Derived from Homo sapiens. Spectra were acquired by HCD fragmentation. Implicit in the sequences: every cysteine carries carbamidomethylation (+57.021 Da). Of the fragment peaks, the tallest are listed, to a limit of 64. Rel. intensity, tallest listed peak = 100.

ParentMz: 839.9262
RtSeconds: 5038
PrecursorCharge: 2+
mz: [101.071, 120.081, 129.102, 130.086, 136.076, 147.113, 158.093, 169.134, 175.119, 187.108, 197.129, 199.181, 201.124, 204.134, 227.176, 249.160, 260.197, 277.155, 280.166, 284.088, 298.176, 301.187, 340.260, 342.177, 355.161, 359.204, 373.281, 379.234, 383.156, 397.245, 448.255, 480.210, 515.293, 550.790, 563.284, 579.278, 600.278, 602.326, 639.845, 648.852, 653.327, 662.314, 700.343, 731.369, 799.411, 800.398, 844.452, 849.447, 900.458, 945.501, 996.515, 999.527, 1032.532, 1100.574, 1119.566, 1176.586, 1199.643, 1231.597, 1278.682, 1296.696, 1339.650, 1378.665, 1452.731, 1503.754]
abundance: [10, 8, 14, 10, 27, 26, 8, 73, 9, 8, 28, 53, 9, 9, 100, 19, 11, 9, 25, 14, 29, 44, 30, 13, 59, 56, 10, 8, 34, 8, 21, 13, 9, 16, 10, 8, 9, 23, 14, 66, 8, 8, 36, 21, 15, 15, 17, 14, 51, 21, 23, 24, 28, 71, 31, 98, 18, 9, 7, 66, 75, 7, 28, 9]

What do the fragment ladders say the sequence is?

The precursor ion at m/z 839.9262 carries charge 2+, so its neutral mass is 1677.838 Da.

Starting from water plus a proton (19.018), the y series reads from the C-terminus:
y1 147.113: +128.095 = K
y2 204.134: +57.021 = G
y3 301.187: +97.053 = P
y4 448.255: +147.068 = F
y5 563.284: +115.029 = D
y6 700.343: +137.059 = H
y7 799.411: +99.068 = V
y8 900.458: +101.047 = T
y9 999.527: +99.069 = V
y10 1100.574: +101.047 = T
y11 1199.643: +99.069 = V
y12 1296.696: +97.053 = P
End of the y ladder to MH+: 382.15 = residues not identified by this step

b ladder, starting at 1.007 for a proton, read from the N-terminus:
b? 284.088: +283.081 = residues not identified by this step
b? 383.156: +99.068 = V
b? 480.210: +97.054 = P
b? 579.278: +99.068 = V
b? 1231.597: +652.319 = residues not identified by this step
b? 1378.665: +147.068 = F
MH+ - H2O - last b ion: 282.17 = residues not identified by this step

Combined: <gap 283.081>VPVTVTVHDFPGK. These steps give only the mass of each gap.

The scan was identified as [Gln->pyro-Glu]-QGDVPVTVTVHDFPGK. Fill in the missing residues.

283.081 = [Gln->pyro-Glu]-QGD (calculated 283.080)
Peptide mass: 1677.836 Da (calculated).

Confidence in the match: 0.99
Explained peaks:
  101.071 Imm-Q
  120.081 Imm-F
  129.102 y1-H2O
  130.086 y1-NH3
  147.113 y1
  187.108 y2-NH3
  204.134 y2
  280.166 internal PVT-H2O
  284.088 b3
  298.176 internal PVT
  301.187 y3
  355.161 a4
  383.156 b4
  397.245 internal VPVT
  448.255 y4
  480.210 b5
  550.790 y10 2+
  563.284 y5
  579.278 b6
  639.845 y12-H2O 2+
  648.852 y12 2+
  662.314 b7-H2O
  700.343 y6
  799.411 y7
  900.458 y8
  999.527 y9
  1100.574 y10
  1199.643 y11
  1231.597 b12
  1278.682 y12-H2O
  1296.696 y12
  1378.665 b13